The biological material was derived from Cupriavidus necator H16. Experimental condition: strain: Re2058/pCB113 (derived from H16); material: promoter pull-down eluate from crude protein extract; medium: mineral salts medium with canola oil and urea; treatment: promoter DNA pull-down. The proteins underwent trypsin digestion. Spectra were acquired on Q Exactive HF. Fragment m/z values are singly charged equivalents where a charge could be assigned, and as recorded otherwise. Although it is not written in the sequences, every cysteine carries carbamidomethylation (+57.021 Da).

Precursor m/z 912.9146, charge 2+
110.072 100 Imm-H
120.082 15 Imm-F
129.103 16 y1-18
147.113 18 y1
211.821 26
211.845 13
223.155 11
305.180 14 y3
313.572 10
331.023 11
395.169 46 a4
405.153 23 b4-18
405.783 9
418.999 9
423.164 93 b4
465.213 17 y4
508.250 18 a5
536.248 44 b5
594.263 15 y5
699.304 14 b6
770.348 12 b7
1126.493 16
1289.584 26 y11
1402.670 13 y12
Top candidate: TN[Ammonia-loss]SHIYAQVFSECGTK (0.70); alternatively anything else (0.30)
Precursor neutral mass: 1823.815 Da